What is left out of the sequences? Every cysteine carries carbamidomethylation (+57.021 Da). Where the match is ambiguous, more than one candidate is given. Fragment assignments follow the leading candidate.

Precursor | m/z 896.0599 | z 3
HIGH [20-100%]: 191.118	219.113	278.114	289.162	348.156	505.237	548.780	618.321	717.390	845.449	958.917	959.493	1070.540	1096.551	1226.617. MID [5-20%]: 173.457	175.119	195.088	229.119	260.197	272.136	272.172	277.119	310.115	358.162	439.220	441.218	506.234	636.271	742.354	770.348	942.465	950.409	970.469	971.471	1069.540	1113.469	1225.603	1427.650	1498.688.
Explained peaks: 175.119 y1, 289.162 y2, 505.237 y4, 618.321 y5, 717.390 y6, 845.449 y7, 959.493 y8, 1096.551 y9, 548.780 y9(2+), 1225.603 y10, 1427.650 y12, 1498.688 y13, 958.917 y17(2+), 1113.469 y20(2+), 219.113 b2, 348.156 b3, 770.348 b7, 272.136 y2-NH3, 942.465 y8-NH3, 950.409 y17-NH3(2+), 191.118 a2, 742.354 a7, 195.088 int. GH, 229.119 int. ID, 277.119 int. FE, 310.115 int. DGH, 358.162 int. EID, 1226.617 y10+i
Putative peptide: AFEIDGHTDSDASDEHNQVLSENR
Reliability: 0.99
Modifications: none
Formula: C109H164N34O46
Calculated monoisotopic mass: 2685.1539 Da
Error: +1.5 ppm
Bond coverage: 15 of 23
Species: Fusobacterium nucleatum
Precursor neutral mass: 2685.158 Da

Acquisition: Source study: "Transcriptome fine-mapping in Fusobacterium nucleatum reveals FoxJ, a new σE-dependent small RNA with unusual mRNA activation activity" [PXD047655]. Sample: Fusobacterium nucleatum subsp. nucleatum ATCC 23726. Sample conditions: strain: ATCC 23726; material: cells; genome: NZ_CP028109.1. The protein sample was treated with trypsin for digestion. Setup: Orbitrap Fusion, HCD.